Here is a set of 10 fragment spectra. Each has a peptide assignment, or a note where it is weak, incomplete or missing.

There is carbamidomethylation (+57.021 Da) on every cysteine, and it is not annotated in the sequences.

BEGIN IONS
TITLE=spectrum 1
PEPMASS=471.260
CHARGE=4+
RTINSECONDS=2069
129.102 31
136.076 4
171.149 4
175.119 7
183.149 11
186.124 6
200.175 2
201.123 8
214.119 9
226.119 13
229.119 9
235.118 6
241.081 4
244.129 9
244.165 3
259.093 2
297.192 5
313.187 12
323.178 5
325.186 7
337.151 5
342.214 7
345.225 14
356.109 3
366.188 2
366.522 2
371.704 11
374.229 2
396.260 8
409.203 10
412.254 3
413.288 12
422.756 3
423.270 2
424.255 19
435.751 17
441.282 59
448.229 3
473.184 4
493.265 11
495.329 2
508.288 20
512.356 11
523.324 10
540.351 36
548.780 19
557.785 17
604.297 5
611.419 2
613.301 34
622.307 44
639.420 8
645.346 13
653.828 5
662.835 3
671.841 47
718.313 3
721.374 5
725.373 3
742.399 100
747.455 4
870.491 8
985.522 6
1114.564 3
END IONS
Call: KVNVVVEEDKPHYGLR (99%)
Monoisotopic mass: 1881.0108 Da; Matched intensity: 84%
Matched peaks: 175.119 = y1, 345.225 = y3, 508.288 = y4, 645.346 = y5, 323.178 = y5²⁺, 742.399 = y6, 371.704 = y6²⁺, 870.491 = y7, 435.751 = y7²⁺, 985.522 = y8, 493.265 = y8²⁺, 1114.564 = y9, 557.785 = y9²⁺, 622.307 = y10²⁺, 671.841 = y11²⁺, 448.229 = y11³⁺, 721.374 = y12²⁺, 342.214 = b3, 441.282 = b4, 540.351 = b5, 639.420 = b6, 725.373 = y6-NH3, 548.780 = y9-H2O²⁺, 613.301 = y10-H2O²⁺, 662.835 = y11-H2O²⁺, 325.186 = b3-NH3, 423.270 = b4-H2O, 424.255 = b4-NH3, 523.324 = b5-NH3, 200.175 = a2, 413.288 = a4, 512.356 = a5, 186.124 = VN-CO internal, 201.123 = VE-CO internal, 214.119 = VN internal, 229.119 = VE internal, 235.118 = PH internal, 241.081 = EE-H2O internal, 244.129 = DK internal, 259.093 = EE internal, 313.187 = VNV internal, 412.254 = VNVV internal, 473.184 = VEED internal, 136.076 = immonium Y

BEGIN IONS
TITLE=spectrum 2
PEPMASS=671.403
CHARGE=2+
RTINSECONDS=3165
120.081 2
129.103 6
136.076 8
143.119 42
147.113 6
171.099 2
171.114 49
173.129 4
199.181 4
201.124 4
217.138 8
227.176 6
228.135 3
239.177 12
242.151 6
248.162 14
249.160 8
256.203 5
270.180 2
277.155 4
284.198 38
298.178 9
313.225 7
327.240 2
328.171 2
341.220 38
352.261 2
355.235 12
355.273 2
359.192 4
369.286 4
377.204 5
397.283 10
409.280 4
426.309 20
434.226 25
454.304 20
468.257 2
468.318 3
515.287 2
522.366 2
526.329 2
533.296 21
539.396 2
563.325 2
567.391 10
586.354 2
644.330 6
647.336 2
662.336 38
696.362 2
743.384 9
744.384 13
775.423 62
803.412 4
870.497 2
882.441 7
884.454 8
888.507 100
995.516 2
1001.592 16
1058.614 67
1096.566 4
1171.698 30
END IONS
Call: AVLGILIEVGETK (99%)
Monoisotopic mass: 1340.7915 Da; Matched intensity: 81%
Matched peaks: 147.113 = y1, 248.162 = y2, 377.204 = y3, 434.226 = y4, 533.296 = y5, 662.336 = y6, 775.423 = y7, 888.507 = y8, 1001.592 = y9, 1058.614 = y10, 1171.698 = y11, 586.354 = y11²⁺, 171.114 = b2, 284.198 = b3, 341.220 = b4, 454.304 = b5, 567.391 = b6, 129.103 = y1-H2O, 359.192 = y3-H2O, 515.287 = y5-H2O, 644.330 = y6-H2O, 870.497 = y8-H2O, 143.119 = a2, 256.203 = a3, 313.225 = a4, 426.309 = a5, 539.396 = a6, 199.181 = IL-CO internal, 227.176 = IL internal, 270.180 = VLG internal, 397.283 = LGIL internal

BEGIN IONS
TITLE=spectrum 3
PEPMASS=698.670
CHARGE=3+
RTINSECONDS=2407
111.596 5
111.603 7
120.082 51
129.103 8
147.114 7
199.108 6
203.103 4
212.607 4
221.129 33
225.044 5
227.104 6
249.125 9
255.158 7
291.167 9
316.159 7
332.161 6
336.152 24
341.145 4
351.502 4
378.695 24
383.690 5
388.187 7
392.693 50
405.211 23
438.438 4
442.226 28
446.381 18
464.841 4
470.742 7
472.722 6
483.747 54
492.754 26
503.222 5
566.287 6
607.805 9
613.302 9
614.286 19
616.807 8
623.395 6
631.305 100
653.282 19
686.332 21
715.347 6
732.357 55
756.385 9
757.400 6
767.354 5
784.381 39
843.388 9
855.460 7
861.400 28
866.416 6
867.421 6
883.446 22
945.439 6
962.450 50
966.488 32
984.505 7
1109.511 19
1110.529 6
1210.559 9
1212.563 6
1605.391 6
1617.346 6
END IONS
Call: [Acetyl]-RPCESLVTFTETPENGSK (99%)
Monoisotopic mass: 2092.9735 Da; Matched intensity: 49%
Matched peaks: 147.114 = y1, 291.167 = y3, 405.211 = y4, 631.305 = y6, 316.159 = y6²⁺, 732.357 = y7, 861.400 = y8, 962.450 = y9, 1109.511 = y10, 1210.559 = y11, 129.103 = y1-H2O, 388.187 = y4-NH3, 613.302 = y6-H2O, 614.286 = y6-NH3, 843.388 = y8-H2O, 472.722 = y9-H2O²⁺, 767.354 = b6-H2O, 866.416 = b7-H2O, 867.421 = b7-NH3, 199.108 = TP internal, 221.129 = TF-CO internal, 227.104 = PE internal, 249.125 = TF internal, 341.145 = PEN internal, 120.082 = immonium F

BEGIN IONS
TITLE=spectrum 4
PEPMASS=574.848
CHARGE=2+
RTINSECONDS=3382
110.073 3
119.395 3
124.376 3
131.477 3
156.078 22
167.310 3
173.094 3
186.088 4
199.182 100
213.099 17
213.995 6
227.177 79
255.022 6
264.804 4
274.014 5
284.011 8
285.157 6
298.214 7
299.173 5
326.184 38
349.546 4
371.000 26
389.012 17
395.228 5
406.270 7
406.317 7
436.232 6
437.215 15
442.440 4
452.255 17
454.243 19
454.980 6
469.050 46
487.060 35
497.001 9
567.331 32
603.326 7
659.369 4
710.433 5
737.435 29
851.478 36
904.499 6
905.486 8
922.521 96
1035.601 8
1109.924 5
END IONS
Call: ILANGLLQLGH (99%)
Monoisotopic mass: 1147.6713 Da; Matched intensity: 70%
Matched peaks: 156.078 = y1, 213.099 = y2, 326.184 = y3, 454.243 = y4, 567.331 = y5, 737.435 = y7, 851.478 = y8, 922.521 = y9, 1035.601 = y10, 227.177 = b2, 298.214 = b3, 436.232 = y4-H2O, 437.215 = y4-NH3, 905.486 = y9-NH3, 395.228 = b4-NH3, 452.255 = b5-NH3, 199.182 = a2, 186.088 = AN internal, 285.157 = NGL internal, 299.173 = LAN internal, 110.073 = immonium H

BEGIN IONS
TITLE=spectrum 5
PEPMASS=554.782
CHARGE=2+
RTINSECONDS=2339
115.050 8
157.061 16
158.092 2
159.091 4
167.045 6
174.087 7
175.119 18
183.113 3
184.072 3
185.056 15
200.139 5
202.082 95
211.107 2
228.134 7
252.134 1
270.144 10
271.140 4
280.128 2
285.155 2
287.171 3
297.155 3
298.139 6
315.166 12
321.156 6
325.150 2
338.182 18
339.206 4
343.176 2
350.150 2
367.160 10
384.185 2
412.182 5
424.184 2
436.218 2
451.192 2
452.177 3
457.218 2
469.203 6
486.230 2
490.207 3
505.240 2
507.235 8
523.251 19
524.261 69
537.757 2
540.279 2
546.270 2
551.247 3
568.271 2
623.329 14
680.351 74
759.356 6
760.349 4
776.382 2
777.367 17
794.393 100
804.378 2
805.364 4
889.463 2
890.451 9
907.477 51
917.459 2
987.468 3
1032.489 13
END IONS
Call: SNLNGVWYR (99%)
Monoisotopic mass: 1107.5461 Da; Matched intensity: 80%
Matched peaks: 175.119 = y1, 338.182 = y2, 524.261 = y3, 623.329 = y4, 680.351 = y5, 794.393 = y6, 907.477 = y7, 202.082 = b2, 315.166 = b3, 486.230 = b5, 158.092 = y1-NH3, 321.156 = y2-NH3, 507.235 = y3-NH3, 777.367 = y6-NH3, 890.451 = y7-NH3, 184.072 = b2-H2O, 185.056 = b2-NH3, 297.155 = b3-H2O, 298.139 = b3-NH3, 412.182 = b4-NH3, 469.203 = b5-NH3, 568.271 = b6-NH3, 174.087 = a2, 287.171 = a3, 546.270 = parent-NH3²⁺, 200.139 = NL-CO internal, 228.134 = NL internal, 271.140 = NGV internal, 285.155 = LNG internal, 343.176 = GVW internal, 350.150 = WY internal, 457.218 = NGVW internal, 159.091 = immonium W

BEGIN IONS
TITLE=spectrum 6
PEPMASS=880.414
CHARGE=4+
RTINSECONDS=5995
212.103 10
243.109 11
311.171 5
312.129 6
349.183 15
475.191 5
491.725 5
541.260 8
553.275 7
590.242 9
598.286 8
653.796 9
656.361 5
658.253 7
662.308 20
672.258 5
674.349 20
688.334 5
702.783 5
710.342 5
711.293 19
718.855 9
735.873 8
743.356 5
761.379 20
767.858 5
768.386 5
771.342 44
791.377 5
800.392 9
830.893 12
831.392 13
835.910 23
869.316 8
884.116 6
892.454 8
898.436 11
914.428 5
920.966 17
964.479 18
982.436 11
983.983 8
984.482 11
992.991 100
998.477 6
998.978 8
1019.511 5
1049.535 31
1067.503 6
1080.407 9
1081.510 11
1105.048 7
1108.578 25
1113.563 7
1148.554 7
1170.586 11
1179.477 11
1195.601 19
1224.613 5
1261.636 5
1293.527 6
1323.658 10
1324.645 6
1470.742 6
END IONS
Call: [Carbamyl]-GQYYGGSLPNVNQIGSGTMDLPFQTPFQSSGLD (60%)
Matched peaks: -

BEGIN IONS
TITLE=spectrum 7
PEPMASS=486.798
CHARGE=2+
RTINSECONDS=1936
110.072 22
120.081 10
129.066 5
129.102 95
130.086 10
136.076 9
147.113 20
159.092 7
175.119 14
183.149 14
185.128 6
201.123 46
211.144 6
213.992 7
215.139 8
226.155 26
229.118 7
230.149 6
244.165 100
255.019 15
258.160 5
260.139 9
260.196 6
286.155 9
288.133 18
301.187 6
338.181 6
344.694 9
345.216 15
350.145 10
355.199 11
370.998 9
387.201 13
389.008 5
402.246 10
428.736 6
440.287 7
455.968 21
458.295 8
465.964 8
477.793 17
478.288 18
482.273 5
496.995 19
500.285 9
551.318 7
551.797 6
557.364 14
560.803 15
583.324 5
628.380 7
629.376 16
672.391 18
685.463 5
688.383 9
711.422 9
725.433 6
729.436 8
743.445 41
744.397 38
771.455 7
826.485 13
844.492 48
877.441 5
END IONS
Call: KTWVLTPK (99%)
Monoisotopic mass: 971.5804 Da; Matched intensity: 51%
Matched peaks: 147.113 = y1, 244.165 = y2, 345.216 = y3, 458.295 = y4, 557.364 = y5, 743.445 = y6, 844.492 = y7, 230.149 = b2, 628.380 = b5, 729.436 = b6, 826.485 = b7, 129.102 = y1-H2O, 130.086 = y1-NH3, 226.155 = y2-H2O, 440.287 = y4-H2O, 725.433 = y6-H2O, 711.422 = b6-H2O, 477.793 = parent-H2O²⁺, 478.288 = parent-NH3²⁺, 387.201 = TWV internal, 500.285 = TWVL internal, 159.092 = immonium W

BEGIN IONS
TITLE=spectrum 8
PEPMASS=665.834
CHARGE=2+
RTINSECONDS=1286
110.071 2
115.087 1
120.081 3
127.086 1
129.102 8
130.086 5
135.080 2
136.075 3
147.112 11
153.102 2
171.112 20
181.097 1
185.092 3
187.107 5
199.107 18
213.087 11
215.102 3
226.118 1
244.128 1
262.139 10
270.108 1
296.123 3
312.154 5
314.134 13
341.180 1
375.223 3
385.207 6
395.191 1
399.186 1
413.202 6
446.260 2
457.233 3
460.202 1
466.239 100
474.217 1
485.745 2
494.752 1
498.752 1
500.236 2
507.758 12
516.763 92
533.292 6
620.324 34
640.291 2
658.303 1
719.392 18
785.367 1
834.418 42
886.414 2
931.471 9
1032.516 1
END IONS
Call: [Acetyl]-AQGTPDVSSALDK (90%)
Monoisotopic mass: 1329.6412 Da; Matched intensity: 92%
Matched peaks: 147.112 = y1, 262.139 = y2, 375.223 = y3, 446.260 = y4, 533.292 = y5, 620.324 = y6, 719.392 = y7, 834.418 = y8, 931.471 = y9, 466.239 = y9²⁺, 1032.516 = y10, 516.763 = y10²⁺, 129.102 = y1-H2O, 130.086 = y1-NH3, 244.128 = y2-H2O, 457.233 = y9-H2O²⁺, 507.758 = y10-H2O²⁺, 171.112 = TP-CO internal, 181.097 = TP-H2O internal, 185.092 = PD-CO internal, 187.107 = VS internal, 199.107 = TP internal, 213.087 = PD internal, 215.102 = DV internal, 296.123 = TPD-H2O internal, 312.154 = PDV internal, 314.134 = TPD internal, 399.186 = PDVS internal, 413.202 = TPDV internal

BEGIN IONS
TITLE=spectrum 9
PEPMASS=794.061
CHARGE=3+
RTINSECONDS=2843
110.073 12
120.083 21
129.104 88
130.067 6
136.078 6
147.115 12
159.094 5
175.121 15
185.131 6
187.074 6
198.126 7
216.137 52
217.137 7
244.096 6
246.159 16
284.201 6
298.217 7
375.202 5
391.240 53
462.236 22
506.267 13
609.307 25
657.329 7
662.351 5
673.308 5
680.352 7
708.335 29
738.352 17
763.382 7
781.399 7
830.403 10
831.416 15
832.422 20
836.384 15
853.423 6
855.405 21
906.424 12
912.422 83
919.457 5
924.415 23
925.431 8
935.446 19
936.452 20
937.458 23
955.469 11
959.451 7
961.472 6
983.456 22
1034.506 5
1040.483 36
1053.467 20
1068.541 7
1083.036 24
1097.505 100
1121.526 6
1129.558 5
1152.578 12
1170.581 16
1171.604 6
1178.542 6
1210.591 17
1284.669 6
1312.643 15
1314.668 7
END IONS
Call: SKPPPSGPFTSSLGGAGFSDDPFK (90%)
Monoisotopic mass: 2379.1383 Da; Matched intensity: 55%
Matched peaks: 147.115 = y1, 391.240 = y3, 506.267 = y4, 708.335 = y6, 855.405 = y7, 912.422 = y8, 983.456 = y9, 1040.483 = y10, 1097.505 = y11, 1210.591 = y12, 1034.506 = y21²⁺, 1083.036 = y22²⁺, 216.137 = b2, 129.104 = y1-H2O, 198.126 = b2-H2O, 1152.578 = b12-H2O, 120.083 = immonium F

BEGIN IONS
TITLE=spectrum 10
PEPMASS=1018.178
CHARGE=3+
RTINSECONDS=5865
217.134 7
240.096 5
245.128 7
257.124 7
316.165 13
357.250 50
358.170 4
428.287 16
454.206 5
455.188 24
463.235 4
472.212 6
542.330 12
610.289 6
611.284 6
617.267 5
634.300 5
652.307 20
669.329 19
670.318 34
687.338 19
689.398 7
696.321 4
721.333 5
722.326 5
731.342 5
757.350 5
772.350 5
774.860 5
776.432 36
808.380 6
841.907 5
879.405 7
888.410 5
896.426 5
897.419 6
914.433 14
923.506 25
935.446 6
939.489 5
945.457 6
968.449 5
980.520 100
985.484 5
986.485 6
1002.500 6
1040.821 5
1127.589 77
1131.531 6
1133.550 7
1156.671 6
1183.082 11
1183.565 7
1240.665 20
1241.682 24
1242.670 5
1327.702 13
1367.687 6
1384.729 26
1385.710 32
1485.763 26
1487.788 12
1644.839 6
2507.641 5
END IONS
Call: [Acetyl]-SSEKSKPFAFGNSSATGSLFGFSFNAPLK (85%)
Monoisotopic mass: 3051.4978 Da; Matched intensity: 54%
Matched peaks: 357.250 = y3, 428.287 = y4, 542.330 = y5, 689.398 = y6, 776.432 = y7, 923.506 = y8, 980.520 = y9, 1127.589 = y10, 1240.665 = y11, 1327.702 = y12, 1384.729 = y13, 1485.763 = y14, 1367.687 = y13-NH3, 986.485 = b9-H2O, 217.134 = PF-CO internal, 245.128 = PF internal, 316.165 = PFA internal, 463.235 = PFAF internal, 634.300 = PFAFGN internal

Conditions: The sample was sourced from Homo sapiens. Fragmentation used: HCD.